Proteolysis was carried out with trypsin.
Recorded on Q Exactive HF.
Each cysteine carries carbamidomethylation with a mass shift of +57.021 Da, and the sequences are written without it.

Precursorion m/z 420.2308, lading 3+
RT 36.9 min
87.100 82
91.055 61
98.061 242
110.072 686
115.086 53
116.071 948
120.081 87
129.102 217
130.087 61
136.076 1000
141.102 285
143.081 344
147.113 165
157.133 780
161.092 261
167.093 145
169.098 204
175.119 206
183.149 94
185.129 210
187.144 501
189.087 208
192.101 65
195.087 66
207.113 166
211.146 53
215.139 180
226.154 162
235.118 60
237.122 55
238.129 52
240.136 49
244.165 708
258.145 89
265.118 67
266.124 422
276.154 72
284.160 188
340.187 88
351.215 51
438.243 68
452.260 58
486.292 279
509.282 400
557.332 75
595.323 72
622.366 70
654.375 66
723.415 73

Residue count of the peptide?
A total of 12 residues.

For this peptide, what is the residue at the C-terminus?
Lysine (K)

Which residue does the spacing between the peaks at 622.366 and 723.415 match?
With a residue mass of 101.048, threonine (T) matches the gap of 101.049.

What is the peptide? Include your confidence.
* STLAYTIAGHPK | 99%

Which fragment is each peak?
147.113 = y1, 244.165 = y2, 438.243 = y4, 509.282 = y5, 622.366 = y6, 723.415 = y7, 189.087 = b2, 129.102 = y1-H2O, 130.087 = y1-NH3, 226.154 = y2-H2O, 284.160 = b3-H2O, 161.092 = a2, 266.124 = internal AGH, 110.072 = H immonium, 136.076 = Y immonium

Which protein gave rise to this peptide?
ABC transporter ATP-binding protein (MTE01_29520, A0A4Y3QQK3, Microbacterium testaceum), residues 47 to 58; it is shared, with other genes numbering 2.

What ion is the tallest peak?
What appears at m/z 136.076 is Y immonium, namely the immonium ion of tyrosine.

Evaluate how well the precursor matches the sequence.
The calculated m/z is 420.2312, so the error is -0.9 ppm.

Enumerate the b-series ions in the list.
b2.